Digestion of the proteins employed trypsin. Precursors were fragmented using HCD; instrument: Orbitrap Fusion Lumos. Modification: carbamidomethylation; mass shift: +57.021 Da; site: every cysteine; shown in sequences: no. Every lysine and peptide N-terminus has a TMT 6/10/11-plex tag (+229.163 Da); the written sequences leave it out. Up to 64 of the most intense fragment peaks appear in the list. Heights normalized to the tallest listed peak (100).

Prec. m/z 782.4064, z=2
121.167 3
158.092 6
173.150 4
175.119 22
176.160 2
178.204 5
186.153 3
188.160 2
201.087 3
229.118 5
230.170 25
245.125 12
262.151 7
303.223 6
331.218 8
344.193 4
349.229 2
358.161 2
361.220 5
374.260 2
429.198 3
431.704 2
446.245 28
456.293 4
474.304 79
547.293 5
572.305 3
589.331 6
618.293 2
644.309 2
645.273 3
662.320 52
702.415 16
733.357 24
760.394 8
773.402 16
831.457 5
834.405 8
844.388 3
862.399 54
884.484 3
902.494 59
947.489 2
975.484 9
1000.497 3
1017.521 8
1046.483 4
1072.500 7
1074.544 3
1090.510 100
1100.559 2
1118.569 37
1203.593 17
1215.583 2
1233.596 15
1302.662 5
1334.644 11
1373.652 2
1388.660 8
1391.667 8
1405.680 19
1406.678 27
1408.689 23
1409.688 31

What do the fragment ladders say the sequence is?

For the precursor at m/z 782.4064 in charge state 2+, the neutral mass is 1562.798 Da.

y series read C-terminus first; origin at water plus a proton (19.018):
y1 175.119: +156.101 = R
y2 262.151: +87.032 = S
y3 361.220: +99.069 = V
y4 474.304: +113.084 = L/I
y5 589.331: +115.027 = D
y6 702.415: +113.084 = L/I
y7 831.457: +129.042 = E
y8 902.494: +71.037 = A
y9 1017.521: +115.027 = D
y10 1118.569: +101.048 = T
y11 1233.596: +115.027 = D
Between the last y ion and the whole peptide (MH+): 330.21 = T with the terminal +229.16

b series from the N-terminal end, starting value H+ (1.007):
b1 331.218: +330.211 = T with the terminal +229.16
b2 446.245: +115.027 = D
b3 547.293: +101.048 = T
b4 662.320: +115.027 = D
b5 733.357: +71.037 = A
b6 862.399: +129.042 = E
b7 975.484: +113.085 = L/I
b8 1090.510: +115.026 = D
b9 1203.593: +113.083 = L/I
b10 1302.662: +99.069 = V
Difference between MH+ less water and the last b ion: 243.13 = a gap, perhaps R + S

The peptide matched here is TDTDAELDLVSR; its mass is calculated as 1562.799 Da. These steps cannot tell L from I.

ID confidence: secure, 99%
Assignments:
* 158.09 = y_1-NH3
* 175.12 = y_1
* 201.09 = internal AE
* 229.12 = internal LD
* 230.17 = intact tag
* 245.13 = y_2-NH3
* 262.15 = y_2
* 303.22 = a_1
* 331.22 = b_1
* 344.19 = y_3-NH3
* 358.16 = internal ELD
* 361.22 = y_3
* 429.20 = internal DAEL
* 446.25 = b_2
* 456.29 = y_4-H2O
* 474.30 = y_4
* 547.29 = b_3
* 572.31 = y_5-NH3
* 589.33 = y_5
* 644.31 = b_4-H2O
* 662.32 = b_4
* 702.42 = y_6
* 733.36 = b_5
* 773.40 = parent-H2O++
* 831.46 = y_7
* 834.41 = a_6
* 844.39 = b_6-H2O
* 862.40 = b_6
* 884.48 = y_8-H2O
* 902.49 = y_8
* 947.49 = a_7
* 975.48 = b_7
* 1000.50 = y_9-NH3
* 1017.52 = y_9
* 1072.50 = b_8-H2O
* 1090.51 = b_8
* 1100.56 = y_10-H2O
* 1118.57 = y_10
* 1203.59 = b_9
* 1215.58 = y_11-H2O
* 1233.60 = y_11
* 1302.66 = b_10